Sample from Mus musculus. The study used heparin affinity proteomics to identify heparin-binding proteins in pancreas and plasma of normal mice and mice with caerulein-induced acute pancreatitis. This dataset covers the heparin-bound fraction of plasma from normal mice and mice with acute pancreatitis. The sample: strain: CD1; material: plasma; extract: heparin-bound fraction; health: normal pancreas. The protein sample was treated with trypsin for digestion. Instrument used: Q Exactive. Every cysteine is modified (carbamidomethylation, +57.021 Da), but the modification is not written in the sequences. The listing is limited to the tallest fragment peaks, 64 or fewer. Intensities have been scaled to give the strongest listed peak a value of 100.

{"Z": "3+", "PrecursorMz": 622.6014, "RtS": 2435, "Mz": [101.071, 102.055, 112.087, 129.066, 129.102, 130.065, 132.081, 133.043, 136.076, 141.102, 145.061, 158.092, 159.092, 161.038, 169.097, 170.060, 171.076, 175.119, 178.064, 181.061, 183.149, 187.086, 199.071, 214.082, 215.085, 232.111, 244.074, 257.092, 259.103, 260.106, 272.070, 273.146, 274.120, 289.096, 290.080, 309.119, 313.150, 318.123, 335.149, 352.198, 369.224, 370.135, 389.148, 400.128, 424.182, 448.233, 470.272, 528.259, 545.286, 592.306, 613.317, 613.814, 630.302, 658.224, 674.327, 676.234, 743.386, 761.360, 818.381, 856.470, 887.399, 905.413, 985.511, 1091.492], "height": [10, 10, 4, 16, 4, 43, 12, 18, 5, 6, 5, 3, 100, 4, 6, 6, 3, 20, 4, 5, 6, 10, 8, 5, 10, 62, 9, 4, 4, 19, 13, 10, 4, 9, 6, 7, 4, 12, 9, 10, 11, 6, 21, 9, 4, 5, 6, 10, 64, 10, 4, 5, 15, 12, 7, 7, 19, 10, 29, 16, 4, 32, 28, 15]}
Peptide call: ECQSNGVWSGSEPICR
Certainty: 0.99
Alternative assignments: none
Mods: only the fixed ones
Chemical formula: C75H116N24O28S2
Share of listed intensity explained: 52%
Bond coverage: 11 of 15
Precursor neutral mass: 1864.782 Da
Assigned peaks: imm(Q) at 101.071, a1 at 102.055, imm(R-17) at 112.087, imm(C(cam)) at 133.043, internal-SG at 145.061, y1-17 at 158.092, imm(W) at 159.092, y1 at 175.119, internal-SNG at 259.103, b2-18 at 272.070, y4(2+) at 273.146, internal-WS at 274.120, internal-CQ at 289.096, b2 at 290.080, y2-17 at 318.123, y2 at 335.149, b3-18 at 400.128, y3 at 448.233, y4-17 at 528.259, y4 at 545.286, b6-18 at 658.224, y5 at 674.327, b6 at 676.234, y6 at 761.360, y7 at 818.381, y8-18 at 887.399, y8 at 905.413, y9 at 1091.492
Likely co-fragmented peptide: CVEILCTPPR (2+, m/z 622.81): b2 at 260.106, y3 at 369.224, b3 at 389.148, y4 at 470.272, y5 at 630.302, y6 at 743.386, y7 at 856.470, y8 at 985.511